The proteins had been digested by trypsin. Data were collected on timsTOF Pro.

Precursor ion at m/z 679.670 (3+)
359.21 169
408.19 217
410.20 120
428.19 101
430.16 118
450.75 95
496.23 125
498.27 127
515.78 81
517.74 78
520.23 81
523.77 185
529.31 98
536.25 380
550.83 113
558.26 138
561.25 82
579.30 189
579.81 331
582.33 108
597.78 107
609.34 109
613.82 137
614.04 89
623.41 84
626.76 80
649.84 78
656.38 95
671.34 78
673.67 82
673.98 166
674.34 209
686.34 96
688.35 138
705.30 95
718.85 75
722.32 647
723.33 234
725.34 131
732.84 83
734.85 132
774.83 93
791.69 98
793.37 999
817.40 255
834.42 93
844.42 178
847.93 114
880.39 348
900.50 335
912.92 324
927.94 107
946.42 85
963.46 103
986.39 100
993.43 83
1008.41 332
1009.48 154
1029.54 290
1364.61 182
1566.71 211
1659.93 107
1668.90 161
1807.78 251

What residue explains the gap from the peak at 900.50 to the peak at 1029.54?
The gap comes to 129.04. The residue that fits is glutamate (E), residue mass 129.04.

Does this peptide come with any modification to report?
Yes. Mods: carbamidomethylation on C15.

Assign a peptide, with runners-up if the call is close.
LVMKPSPFEQSAWQC(+57.02)TK - very high

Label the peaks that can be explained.
408.19 = y_3; 450.75 = b_8 2+; 536.25 = y_4; 579.30 = b_10 2+; 613.82 = b_11-H2O 2+; 656.38 = b_6; 673.67 = precursor-H2O 3+; 673.98 = precursor-NH3 3+; 705.30 = y_5-NH3; 722.32 = y_5; 774.83 = y_13-NH3 2+; 793.37 = y_6; 880.39 = y_7; 900.50 = b_8; 912.92 = y_15 2+; 1029.54 = b_9; 1364.61 = y_11-NH3; 1807.78 = y_15-NH3

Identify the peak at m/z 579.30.
m/z 579.30 is labelled b_10 2+, which refers to the first 10 residues (LVMKPSPFEQ), charge 2+.